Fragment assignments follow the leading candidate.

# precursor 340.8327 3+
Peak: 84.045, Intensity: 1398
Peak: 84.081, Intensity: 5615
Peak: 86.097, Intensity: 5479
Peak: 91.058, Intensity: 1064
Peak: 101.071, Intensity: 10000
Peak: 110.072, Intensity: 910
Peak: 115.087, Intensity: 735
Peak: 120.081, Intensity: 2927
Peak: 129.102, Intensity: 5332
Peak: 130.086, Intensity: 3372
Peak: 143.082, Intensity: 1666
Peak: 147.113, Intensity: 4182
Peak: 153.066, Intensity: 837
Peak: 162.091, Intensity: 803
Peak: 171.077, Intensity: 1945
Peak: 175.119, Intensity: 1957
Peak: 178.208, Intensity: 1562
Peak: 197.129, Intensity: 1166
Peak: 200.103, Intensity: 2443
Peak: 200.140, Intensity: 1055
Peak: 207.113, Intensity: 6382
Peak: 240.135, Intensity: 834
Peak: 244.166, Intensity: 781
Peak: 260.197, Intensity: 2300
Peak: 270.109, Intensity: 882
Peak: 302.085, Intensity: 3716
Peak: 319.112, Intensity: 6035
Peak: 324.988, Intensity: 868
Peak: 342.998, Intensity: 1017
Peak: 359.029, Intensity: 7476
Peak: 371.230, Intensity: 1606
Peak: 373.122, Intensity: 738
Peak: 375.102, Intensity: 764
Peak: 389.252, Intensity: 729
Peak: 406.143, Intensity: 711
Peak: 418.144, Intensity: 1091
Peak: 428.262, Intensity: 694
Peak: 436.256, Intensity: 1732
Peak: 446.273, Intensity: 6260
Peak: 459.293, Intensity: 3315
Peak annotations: nothing assigned
Rank 1: none found

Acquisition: organism=Borreliella burgdorferi. Conditions of this sample: run type: fraction series; strain: B31-5A4; extract: total proteome, high pH reversed-phase fractionation; fraction: fraction 2.